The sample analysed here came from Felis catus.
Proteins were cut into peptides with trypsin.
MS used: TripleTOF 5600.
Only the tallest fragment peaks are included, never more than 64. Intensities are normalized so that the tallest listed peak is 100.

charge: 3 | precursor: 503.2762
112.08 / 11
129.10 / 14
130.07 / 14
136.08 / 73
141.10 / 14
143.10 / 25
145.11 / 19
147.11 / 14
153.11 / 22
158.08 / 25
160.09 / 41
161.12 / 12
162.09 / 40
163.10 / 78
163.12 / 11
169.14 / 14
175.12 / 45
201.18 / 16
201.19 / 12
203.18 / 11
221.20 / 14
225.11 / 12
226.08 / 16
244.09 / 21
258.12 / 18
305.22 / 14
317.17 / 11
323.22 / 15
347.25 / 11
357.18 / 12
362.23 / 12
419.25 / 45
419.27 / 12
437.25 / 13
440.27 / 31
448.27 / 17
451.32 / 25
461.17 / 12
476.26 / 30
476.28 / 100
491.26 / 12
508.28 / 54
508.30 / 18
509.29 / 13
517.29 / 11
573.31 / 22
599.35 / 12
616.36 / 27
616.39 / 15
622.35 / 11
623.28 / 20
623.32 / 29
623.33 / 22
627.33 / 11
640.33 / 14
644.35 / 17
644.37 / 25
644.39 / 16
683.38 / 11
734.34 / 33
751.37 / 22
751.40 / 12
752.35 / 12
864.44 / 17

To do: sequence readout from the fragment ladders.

In neutral form, the 3+ precursor at m/z 503.2762 has a mass of 1506.807 Da.

y series | from C-terminus | start H2O + H+ (19.018):
y1 175.12: +156.10 = R
y3 437.25: +262.13 = a mass that would fit V + Y
y4 508.28: +71.03 = A
y5 623.32: +115.04 = D
y6 751.37: +128.05 = Q
y7 864.44: +113.07 = L/I
The last y ion falls 643.37 short of MH+, which corresponds to an unresolved gap

b-ion series, N-terminus onward, starting at 1.007 (a proton):
b1 419.25: +418.24 = N with the terminal +304.21
b2 476.28: +57.03 = G
b4 644.37: +168.09 = a mass that would fit A + P

Combined: [+304.2054]-NG{168.09}LQDA{262.13}R. These steps give only the mass of each gap. Leu and Ile weigh the same, so both are written L.

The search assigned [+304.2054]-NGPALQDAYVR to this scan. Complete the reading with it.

Gap 168.09 -> PA (168.090)
Gap 262.13 -> YV (262.132)
Calculated mass 1506.810 Da; observed 1506.807 Da.

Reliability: 99%
Marked peaks: 136.08 imm(Y), 175.12 y1, 419.25 b1, 437.25 y3, 448.27 a2, 476.28 b2, 491.26 y4-NH3, 508.28 y4, 623.32 y5, 627.33 b4-NH3, 644.37 b4, 734.34 y6-NH3, 751.37 y6, 864.44 y7